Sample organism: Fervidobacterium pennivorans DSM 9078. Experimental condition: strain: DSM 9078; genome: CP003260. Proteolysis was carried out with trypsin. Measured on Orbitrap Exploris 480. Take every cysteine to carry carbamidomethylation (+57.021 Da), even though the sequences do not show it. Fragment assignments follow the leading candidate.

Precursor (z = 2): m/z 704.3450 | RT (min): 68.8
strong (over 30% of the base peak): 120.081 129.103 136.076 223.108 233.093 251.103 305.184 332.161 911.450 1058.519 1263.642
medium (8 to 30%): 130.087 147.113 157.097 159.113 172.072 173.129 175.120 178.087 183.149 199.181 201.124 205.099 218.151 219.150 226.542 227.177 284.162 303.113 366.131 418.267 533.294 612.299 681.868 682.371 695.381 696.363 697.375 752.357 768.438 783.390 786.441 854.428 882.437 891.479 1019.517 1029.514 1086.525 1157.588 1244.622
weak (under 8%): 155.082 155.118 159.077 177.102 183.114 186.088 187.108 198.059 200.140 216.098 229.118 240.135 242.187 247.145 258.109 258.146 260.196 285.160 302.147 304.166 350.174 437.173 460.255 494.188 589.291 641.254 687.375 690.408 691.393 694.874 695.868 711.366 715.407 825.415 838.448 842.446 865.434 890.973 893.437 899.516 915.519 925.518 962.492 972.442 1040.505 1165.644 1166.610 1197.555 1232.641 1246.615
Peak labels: [(147.113, "y1 +K"), (218.151, "y2 +A"), (305.184, "y3 +S"), (418.267, "y4 +I"), (533.294, "y5 +D"), (696.363, "y6 +Y"), (783.390, "y7 +S"), (854.428, "y8 +A"), (911.450, "y9 +G"), (1058.519, "y10 +F"), (1157.588, "y11 +V"), (1244.622, "y12 +S"), (251.103, "b2 +YS"), (350.174, "b3 +V"), (129.103, "y1-18"), (130.087, "y1-17"), (200.140, "y2-18"), (201.124, "y2-17"), (893.437, "y9-18"), (1040.505, "y10-18"), (233.093, "b2-18"), (332.161, "b3-18"), (223.108, "a2"), (159.077, "internal-AS"), (159.113, "internal-SV-28"), (177.102, "internal-FG-28"), (187.108, "internal-SV"), (205.099, "internal-FG"), (216.098, "internal-GAS"), (219.150, "internal-VF-28"), (229.118, "internal-DI"), (247.145, "internal-VF"), (304.166, "internal-VFG"), (366.131, "internal-SYD"), (120.081, "immonium F"), (136.076, "immonium Y")]
First choice: YSVFGASYDISAK
Confidence: 0.99
Next best: none in contention
PTMs: none
Chemical formula: C65H94N14O21
Theoretical neutral mass: 1406.6718 Da
Intensity explained: 63%
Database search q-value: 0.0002
Source protein: Outer membrane protein beta-barrel domain-containing protein (Ferpe_1816, H9UEC4)
Residues: 110-122
Taxon: Fervidobacterium pennivorans
Measured neutral mass: 1406.675 Da
Probable second peptide in the scan: LSTMGNLKPFGPLYENAQK [z=3] - y4 460.255, y6 752.357, y8 962.492, y9 1019.517, y11 1263.642